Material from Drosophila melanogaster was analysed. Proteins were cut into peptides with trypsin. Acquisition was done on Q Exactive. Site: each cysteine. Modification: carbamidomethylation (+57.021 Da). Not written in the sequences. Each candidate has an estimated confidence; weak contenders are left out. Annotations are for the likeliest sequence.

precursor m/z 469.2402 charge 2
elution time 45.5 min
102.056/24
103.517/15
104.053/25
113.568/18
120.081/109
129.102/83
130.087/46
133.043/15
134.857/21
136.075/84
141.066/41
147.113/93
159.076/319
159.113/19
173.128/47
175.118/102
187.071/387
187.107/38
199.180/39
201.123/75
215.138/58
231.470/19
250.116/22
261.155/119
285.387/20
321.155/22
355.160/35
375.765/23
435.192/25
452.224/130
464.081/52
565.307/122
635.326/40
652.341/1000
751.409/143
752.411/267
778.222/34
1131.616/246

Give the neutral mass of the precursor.
With 1.00728 as the proton mass, (m/z − 1.00728) × 2 = 936.466 Da.

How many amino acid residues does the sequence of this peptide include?
8 residues in total.

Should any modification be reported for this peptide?
Nope.

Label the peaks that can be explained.
136.075 (imm Y), 159.076 (a2), 159.113 (internal VS-CO), 173.128 (internal SI-CO), 175.118 (y1), 187.071 (b2), 187.107 (internal VS), 201.123 (internal SI), 321.155 (y2-NH3), 355.160 (b4-H2O), 452.224 (y3), 565.307 (y4), 652.341 (y5), 751.409 (y6)

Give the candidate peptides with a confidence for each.
DAVSINYR, 99%